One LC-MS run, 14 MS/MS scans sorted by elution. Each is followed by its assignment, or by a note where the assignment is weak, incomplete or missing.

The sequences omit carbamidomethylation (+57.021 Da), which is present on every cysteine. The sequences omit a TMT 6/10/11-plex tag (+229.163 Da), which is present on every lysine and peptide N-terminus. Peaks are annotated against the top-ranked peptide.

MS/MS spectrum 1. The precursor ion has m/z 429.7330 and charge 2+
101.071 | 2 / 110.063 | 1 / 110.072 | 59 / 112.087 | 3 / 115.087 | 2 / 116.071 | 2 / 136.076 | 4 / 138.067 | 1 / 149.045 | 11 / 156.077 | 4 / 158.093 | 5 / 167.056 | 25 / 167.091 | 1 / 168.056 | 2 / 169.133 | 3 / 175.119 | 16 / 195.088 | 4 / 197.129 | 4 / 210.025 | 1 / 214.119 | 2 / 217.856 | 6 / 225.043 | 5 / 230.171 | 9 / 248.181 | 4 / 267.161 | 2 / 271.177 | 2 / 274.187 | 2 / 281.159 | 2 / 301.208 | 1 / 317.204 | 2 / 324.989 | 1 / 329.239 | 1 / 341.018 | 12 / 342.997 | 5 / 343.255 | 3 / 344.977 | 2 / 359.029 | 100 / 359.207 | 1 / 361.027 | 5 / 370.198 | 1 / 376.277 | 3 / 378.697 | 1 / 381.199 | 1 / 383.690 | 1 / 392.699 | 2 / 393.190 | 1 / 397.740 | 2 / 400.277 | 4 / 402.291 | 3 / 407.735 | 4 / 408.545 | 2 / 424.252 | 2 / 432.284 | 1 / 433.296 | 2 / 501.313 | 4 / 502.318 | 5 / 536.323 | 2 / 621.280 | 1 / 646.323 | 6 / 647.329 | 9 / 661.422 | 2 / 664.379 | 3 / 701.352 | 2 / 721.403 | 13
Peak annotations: none made
Candidate sequences: unassigned

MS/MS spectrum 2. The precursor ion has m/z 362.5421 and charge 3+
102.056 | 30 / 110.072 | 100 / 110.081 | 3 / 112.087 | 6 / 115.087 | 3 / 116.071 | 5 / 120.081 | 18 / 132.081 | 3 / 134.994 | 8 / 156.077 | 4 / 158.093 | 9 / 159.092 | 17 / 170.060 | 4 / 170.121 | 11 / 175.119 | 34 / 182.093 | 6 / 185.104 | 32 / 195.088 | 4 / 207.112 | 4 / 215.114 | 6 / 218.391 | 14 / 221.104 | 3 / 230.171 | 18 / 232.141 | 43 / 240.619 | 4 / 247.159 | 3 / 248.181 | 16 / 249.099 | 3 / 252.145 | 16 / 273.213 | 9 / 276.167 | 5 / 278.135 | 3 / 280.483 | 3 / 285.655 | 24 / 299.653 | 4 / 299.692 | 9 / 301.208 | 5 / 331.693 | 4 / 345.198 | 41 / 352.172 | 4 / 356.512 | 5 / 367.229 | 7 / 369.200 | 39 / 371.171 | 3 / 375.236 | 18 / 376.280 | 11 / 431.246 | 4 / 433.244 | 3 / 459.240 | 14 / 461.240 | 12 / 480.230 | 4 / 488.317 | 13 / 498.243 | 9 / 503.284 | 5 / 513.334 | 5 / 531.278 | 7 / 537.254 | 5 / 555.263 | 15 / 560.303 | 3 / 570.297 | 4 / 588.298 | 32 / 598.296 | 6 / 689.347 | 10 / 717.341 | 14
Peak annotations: 175.119 y1+ | 276.167 y2+ | 375.236 y3+ | 488.317 y4+ | 301.208 b1+ | 461.240 b2+ | 598.296 b3+ | 299.653 b3++ | 158.093 y1-NH3+ | 273.213 a1+ | 433.244 a2+ | 110.072 Imm-H | 112.087 Imm-R-NH3 | 230.171 cleaved tag
Candidate sequences: {"ACHLVTR": "75%"}
Probable second peptide in the scan: DWGEHGR (3+), giving 232.141 y2+ | 369.200 y3+ | 498.243 y4+ | 531.278 b2+ | 555.263 y5+ | 588.298 b3+ | 717.341 b4+

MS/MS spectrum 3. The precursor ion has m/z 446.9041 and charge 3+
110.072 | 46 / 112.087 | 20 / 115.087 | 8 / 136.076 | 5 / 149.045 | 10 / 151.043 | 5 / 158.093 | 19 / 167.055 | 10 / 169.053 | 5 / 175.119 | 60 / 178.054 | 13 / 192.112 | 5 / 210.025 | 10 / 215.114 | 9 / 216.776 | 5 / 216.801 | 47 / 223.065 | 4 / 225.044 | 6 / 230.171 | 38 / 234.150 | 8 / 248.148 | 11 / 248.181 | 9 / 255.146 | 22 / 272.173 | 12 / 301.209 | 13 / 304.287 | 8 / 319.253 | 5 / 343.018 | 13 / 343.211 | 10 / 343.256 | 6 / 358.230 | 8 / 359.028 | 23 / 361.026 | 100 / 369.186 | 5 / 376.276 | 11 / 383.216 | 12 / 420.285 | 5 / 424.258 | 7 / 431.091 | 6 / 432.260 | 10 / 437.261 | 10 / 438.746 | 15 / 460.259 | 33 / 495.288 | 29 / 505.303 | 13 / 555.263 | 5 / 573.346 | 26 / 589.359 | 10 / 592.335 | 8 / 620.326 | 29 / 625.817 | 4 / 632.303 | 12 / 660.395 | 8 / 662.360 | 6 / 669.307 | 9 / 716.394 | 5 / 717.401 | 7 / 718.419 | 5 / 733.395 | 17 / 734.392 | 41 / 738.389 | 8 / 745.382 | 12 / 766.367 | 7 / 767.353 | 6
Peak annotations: 175.119 y1+ | 383.216 y3+ | 192.112 y3++ | 555.263 y5+ | 669.307 y6+ | 766.367 y7+ | 460.259 b2+ | 573.346 b3+ | 158.093 y1-NH3+ | 110.072 Imm-H | 112.087 Imm-R-NH3 | 230.171 cleaved tag
Candidate sequences: {"TELPNGDHAR": "80%"}

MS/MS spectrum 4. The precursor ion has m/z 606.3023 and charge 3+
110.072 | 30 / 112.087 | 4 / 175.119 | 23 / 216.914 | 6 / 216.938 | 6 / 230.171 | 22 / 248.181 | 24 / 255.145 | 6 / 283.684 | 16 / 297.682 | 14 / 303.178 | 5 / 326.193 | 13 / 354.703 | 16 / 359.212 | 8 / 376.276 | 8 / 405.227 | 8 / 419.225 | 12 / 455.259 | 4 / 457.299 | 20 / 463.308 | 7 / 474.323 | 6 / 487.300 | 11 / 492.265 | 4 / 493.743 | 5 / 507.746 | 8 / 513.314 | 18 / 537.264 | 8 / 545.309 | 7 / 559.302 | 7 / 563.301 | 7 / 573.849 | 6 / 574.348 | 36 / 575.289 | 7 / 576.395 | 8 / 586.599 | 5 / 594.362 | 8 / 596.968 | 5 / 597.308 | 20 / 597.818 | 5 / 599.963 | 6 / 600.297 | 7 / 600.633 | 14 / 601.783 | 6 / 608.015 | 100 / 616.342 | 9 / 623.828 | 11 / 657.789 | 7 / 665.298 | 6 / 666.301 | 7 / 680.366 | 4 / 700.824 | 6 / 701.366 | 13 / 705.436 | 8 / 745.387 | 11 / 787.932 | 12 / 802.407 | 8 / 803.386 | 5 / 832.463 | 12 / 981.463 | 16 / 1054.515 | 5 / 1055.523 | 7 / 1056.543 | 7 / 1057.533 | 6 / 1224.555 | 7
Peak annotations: 175.119 y1+ | 303.178 y2+ | 513.314 y4+ | 359.212 b1+ | 493.743 b6++ | 1057.533 b7+ | 600.297 precursor-H2O+++ | 600.633 precursor-NH3+++ | 112.087 Imm-R-NH3 | 230.171 cleaved tag
Candidate sequences: {"ENDQNRACSPLQR": "65%"}

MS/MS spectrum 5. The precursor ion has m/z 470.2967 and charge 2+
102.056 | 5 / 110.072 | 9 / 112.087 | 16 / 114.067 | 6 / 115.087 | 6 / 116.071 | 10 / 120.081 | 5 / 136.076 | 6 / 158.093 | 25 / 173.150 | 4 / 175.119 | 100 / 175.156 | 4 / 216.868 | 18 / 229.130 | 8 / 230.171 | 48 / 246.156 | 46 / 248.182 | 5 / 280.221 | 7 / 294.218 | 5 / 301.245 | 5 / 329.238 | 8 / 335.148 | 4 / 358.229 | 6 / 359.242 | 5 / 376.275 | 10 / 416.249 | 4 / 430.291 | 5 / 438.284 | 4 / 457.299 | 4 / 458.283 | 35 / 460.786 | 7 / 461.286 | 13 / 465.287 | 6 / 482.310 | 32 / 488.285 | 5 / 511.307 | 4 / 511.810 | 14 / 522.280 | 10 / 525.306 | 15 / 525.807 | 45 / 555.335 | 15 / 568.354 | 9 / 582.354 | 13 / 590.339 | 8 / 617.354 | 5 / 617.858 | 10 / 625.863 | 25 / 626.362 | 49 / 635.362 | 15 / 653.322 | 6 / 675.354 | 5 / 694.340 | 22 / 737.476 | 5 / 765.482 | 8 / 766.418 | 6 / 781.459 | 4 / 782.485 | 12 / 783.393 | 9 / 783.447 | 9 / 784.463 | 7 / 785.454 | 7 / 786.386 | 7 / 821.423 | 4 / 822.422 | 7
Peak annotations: none made
Candidate sequences: unassigned

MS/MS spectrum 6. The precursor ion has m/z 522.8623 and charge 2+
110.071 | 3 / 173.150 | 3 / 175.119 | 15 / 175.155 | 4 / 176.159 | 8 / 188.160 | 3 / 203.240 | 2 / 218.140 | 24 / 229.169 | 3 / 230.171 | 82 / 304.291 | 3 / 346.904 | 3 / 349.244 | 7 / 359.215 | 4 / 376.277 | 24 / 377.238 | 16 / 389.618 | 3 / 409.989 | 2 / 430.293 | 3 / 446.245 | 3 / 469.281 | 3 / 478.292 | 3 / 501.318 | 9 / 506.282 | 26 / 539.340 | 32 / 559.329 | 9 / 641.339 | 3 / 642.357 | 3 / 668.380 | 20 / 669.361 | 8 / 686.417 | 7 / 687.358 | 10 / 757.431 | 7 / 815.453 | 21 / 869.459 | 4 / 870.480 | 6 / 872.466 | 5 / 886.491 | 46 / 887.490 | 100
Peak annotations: none made
Candidate sequences: unknown

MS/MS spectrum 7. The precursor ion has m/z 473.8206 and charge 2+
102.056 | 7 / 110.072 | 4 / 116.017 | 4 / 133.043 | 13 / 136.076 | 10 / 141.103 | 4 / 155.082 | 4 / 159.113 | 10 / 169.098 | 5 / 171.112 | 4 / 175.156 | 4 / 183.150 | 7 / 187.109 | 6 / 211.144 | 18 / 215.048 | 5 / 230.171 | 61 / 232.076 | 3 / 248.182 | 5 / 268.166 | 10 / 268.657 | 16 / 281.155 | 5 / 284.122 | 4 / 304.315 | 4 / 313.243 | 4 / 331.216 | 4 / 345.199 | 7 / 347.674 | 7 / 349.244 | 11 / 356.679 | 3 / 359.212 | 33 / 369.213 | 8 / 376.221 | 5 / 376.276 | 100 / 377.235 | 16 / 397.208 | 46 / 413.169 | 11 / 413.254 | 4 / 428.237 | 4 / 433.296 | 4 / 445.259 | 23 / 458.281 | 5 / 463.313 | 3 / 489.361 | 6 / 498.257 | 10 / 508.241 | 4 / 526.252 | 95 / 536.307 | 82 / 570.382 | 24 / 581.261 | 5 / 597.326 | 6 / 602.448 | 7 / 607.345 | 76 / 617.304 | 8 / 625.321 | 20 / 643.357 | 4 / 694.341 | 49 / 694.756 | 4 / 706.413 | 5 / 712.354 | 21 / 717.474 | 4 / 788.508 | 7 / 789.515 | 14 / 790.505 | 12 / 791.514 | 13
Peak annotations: none made
Candidate sequences: unassigned

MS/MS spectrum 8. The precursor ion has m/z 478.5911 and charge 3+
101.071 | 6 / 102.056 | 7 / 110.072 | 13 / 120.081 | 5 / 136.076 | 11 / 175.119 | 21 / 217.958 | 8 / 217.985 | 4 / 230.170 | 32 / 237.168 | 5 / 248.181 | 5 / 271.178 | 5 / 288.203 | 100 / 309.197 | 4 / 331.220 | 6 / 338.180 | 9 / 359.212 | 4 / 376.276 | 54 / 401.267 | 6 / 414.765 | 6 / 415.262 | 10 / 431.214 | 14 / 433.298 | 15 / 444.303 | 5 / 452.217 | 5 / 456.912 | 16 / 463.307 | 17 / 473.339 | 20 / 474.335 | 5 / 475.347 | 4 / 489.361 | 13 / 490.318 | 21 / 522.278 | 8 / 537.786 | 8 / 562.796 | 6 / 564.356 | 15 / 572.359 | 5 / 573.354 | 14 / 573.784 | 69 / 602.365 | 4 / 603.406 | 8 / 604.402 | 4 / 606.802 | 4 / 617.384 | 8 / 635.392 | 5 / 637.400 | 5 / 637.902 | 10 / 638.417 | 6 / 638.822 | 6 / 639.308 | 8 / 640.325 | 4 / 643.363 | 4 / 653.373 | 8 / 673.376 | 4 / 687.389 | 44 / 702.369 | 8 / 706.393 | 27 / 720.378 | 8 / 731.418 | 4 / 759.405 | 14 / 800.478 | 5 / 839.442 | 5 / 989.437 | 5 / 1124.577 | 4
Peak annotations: none made
Candidate sequences: unassigned

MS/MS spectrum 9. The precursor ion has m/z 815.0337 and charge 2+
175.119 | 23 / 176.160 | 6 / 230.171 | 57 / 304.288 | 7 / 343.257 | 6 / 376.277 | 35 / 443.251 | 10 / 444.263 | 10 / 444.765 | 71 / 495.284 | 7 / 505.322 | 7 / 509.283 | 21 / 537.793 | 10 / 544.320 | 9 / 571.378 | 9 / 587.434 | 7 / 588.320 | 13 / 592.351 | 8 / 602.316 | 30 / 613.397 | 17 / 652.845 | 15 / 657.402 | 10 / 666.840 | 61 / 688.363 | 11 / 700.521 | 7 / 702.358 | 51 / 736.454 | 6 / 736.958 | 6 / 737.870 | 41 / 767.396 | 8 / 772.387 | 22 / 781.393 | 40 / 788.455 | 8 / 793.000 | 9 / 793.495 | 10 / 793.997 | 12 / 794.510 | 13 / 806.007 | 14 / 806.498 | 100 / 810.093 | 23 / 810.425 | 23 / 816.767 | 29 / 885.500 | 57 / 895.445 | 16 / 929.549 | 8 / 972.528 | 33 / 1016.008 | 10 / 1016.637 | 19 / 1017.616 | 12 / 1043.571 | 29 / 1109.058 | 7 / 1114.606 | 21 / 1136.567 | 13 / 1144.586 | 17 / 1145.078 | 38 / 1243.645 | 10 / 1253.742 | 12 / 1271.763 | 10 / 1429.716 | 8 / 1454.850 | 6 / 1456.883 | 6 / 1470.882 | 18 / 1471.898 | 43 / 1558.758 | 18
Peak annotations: none made
Candidate sequences: none found

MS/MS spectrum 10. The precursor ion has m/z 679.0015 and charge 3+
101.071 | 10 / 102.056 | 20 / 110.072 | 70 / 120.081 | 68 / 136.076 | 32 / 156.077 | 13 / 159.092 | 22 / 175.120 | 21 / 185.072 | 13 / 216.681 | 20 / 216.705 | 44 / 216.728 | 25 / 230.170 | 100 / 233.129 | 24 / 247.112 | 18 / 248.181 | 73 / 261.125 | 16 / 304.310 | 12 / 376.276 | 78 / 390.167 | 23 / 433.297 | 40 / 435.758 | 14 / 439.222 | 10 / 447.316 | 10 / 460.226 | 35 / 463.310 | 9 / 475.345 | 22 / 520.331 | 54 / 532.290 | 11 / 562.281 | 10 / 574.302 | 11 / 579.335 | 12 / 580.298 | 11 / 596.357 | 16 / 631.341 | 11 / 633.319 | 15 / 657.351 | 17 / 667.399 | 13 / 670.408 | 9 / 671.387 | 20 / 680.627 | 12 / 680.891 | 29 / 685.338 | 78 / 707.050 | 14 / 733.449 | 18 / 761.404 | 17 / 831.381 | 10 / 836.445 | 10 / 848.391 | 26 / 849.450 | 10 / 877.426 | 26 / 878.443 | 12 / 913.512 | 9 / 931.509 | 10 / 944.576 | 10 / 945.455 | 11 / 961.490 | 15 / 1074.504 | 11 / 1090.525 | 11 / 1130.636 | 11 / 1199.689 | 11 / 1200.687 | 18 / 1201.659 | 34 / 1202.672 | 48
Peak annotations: 175.120 y1+ | 562.281 y4+ | 633.319 y5+ | 848.391 y7+ | 961.490 y8+ | 1090.525 y9+ | 460.226 b2+ | 685.338 b4+ | 945.455 b6+ | 1074.504 b7+ | 831.381 y7-NH3+ | 101.071 Imm-Q | 102.056 Imm-E | 136.076 Imm-Y | 230.170 cleaved tag
Candidate sequences: {"DDPQPYELNTAINCR": "90%"}
PTMs: only the fixed ones
Mass error: +7.2 ppm
Order taken from the database: D1-D2, P3-Q4, P5-Y6, N9-T10, I12-C14

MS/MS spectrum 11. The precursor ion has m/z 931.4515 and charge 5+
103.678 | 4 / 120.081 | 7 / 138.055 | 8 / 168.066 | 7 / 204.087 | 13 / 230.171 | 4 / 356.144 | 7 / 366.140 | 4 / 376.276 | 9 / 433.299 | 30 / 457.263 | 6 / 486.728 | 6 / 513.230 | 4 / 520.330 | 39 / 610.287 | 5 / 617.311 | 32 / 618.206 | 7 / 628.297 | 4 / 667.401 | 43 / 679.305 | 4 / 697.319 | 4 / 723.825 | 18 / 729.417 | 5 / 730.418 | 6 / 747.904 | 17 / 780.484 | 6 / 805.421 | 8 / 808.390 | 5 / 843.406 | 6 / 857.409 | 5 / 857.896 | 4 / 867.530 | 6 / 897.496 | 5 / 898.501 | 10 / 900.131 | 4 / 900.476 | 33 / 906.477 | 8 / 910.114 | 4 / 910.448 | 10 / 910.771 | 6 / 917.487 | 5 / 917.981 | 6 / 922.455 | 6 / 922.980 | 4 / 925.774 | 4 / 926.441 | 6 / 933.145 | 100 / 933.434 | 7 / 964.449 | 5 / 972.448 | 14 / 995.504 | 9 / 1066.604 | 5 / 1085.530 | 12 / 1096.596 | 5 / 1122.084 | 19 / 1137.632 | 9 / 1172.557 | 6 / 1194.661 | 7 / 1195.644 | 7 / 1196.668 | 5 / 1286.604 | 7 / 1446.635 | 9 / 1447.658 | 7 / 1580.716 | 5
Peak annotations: 376.276 y1+ | 433.299 y2+ | 520.330 y3+ | 667.401 y4+ | 780.484 y5+ | 747.904 y13++ | 617.311 b4+ | 843.406 b6+ | 972.448 b7+ | 1085.530 b8+ | 1172.557 b9+ | 1286.604 b10+ | 1446.635 b11+ | 1195.644 y10-H2O+ | 995.504 y18-NH3++ | 356.144 internal PEE | 513.230 internal PAESQ | 610.287 internal PAESQP | 618.206 internal PM(ox)EED | 120.081 Imm-F | 230.171 cleaved tag
Candidate sequences: {"DSGQPEELSNCPM(ox)EEDPEKPAESQPPSSSATSLFSGK": "90%"}
PTMs: oxidation on M13
Mass error: +4.7 ppm
Order taken from the database: D1-Q4, P5-E6, P12-Q24, P25-S32

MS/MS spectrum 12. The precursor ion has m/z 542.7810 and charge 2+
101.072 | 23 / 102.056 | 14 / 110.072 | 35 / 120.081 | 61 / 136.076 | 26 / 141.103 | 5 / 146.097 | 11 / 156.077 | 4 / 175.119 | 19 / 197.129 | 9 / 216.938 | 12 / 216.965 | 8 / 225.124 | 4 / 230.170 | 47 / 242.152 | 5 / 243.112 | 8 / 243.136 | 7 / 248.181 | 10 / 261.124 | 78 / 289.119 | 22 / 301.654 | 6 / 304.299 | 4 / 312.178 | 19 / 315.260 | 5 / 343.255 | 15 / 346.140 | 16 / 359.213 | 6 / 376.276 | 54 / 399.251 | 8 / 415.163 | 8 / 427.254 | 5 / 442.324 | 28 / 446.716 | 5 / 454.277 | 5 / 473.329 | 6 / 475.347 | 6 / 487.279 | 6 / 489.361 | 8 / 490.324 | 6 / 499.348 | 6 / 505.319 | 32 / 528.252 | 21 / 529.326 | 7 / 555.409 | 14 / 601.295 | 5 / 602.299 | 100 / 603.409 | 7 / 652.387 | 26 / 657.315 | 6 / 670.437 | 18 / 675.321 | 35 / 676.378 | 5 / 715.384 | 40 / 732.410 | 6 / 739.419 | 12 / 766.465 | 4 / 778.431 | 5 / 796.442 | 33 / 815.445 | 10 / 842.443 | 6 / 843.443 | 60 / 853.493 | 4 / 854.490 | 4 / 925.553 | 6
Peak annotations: none made
Candidate sequences: unidentified

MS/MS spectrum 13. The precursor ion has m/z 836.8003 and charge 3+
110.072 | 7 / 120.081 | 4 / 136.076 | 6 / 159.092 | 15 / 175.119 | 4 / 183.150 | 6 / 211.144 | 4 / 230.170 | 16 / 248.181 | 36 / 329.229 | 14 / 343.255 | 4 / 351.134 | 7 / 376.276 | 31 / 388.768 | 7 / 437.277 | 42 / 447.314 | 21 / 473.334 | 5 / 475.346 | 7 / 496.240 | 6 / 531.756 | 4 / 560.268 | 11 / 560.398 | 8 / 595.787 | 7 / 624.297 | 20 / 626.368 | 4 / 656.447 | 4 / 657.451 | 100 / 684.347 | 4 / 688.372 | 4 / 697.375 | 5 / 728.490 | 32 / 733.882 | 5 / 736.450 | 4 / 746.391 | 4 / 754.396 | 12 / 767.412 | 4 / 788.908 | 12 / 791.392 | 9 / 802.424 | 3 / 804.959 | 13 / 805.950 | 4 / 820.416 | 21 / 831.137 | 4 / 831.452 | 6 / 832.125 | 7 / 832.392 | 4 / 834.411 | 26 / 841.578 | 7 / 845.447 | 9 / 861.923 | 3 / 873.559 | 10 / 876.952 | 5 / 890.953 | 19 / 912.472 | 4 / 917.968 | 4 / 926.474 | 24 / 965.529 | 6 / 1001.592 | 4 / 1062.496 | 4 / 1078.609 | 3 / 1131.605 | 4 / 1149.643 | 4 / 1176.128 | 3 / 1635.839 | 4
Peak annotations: none made
Candidate sequences: no peptide assigned

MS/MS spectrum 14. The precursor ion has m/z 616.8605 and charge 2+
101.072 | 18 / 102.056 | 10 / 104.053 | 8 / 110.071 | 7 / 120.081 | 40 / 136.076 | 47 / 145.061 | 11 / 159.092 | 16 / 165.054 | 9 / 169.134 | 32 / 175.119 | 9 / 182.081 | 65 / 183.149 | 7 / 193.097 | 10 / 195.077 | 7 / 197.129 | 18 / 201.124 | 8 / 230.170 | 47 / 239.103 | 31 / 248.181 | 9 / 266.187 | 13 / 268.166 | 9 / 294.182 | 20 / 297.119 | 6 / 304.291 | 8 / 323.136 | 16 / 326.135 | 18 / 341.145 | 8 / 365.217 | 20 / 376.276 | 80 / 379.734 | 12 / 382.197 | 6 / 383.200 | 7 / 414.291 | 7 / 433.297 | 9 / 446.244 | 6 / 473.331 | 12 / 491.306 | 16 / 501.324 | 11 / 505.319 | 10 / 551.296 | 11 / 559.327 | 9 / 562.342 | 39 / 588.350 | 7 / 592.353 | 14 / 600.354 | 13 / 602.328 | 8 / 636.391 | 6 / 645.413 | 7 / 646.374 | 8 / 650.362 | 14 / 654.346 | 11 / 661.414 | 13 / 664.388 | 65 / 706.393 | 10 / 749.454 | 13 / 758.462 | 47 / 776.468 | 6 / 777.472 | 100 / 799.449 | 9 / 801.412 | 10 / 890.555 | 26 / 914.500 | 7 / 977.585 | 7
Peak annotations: none made
Candidate sequences: no confident match

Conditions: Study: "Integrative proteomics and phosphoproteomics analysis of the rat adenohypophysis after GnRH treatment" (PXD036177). The sample was taken from Rattus norvegicus. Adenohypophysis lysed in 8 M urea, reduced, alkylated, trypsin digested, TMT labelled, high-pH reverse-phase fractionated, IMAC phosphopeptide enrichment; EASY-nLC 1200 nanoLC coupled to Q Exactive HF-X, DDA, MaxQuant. Recorded for this sample: material: adenohypophysis; multiplexed conditions: negative control and GnRH (gonadorelin) treated. Cleaved with trypsin. Fragment ions were generated by HCD.